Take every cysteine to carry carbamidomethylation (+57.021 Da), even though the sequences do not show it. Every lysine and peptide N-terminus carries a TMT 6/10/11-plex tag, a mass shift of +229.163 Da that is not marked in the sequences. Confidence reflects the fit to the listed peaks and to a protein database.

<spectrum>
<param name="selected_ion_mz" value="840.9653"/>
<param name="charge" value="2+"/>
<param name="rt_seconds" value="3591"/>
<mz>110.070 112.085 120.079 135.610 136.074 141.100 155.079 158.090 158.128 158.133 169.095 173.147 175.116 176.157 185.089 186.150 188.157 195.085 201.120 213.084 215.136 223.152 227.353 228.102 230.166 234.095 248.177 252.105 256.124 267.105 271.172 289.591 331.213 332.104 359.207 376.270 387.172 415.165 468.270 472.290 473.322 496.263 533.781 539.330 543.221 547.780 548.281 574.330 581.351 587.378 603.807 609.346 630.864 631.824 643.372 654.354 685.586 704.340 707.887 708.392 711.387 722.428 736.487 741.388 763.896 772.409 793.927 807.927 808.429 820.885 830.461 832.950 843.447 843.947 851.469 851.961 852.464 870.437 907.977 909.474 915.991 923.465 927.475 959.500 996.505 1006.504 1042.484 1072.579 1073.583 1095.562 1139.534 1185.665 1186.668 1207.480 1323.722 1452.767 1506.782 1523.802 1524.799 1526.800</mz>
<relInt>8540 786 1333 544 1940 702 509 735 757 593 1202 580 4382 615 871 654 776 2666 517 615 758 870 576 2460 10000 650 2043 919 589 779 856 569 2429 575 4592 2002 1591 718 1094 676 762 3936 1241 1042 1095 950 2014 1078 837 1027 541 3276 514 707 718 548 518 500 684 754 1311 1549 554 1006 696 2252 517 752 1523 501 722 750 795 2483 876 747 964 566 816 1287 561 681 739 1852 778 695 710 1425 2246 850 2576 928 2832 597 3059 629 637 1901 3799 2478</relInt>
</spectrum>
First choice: EHLIENEVSILR
Match probability: 0.99
Molecular formula: C71[13C]4H126N19[15N]O23; Backbone bonds with an ion: 7 of 11; Protein: Serine/threonine-protein kinase DCLK2 (Dclk2, Q6PGN3); Position in protein: 433-444; Order not fixed by the main ion series: N6-E7, V8-L11
Fragment matches: 110.07 -> Imm-H, 112.09 -> Imm-R-NH3, 158.09 -> y1-NH3, 175.12 -> y1, 230.17 -> tag ion, 271.17 -> y2-NH3, 331.21 -> a1, 359.21 -> b1, 468.27 -> a2, 496.26 -> b2, 547.78 -> b7++, 581.35 -> a3, 587.38 -> y5, 609.35 -> b3, 631.82 -> b9-H2O++, 722.43 -> b4, 830.46 -> y7, 851.47 -> b5, 959.50 -> y8, 1072.58 -> y9, 1185.67 -> y10

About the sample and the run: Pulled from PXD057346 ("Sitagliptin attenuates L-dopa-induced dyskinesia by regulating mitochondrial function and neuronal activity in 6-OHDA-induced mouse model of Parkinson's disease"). The sample was sourced from Mus musculus. The sample: run type: fraction series; material: striatum; mixed conditions: vehicle + L-dopa and sitagliptin + L-dopa; fraction: fraction 11. Digestion of the proteins employed trypsin. Acquisition details: instrument Orbitrap Exploris 240, fragmentation HCD.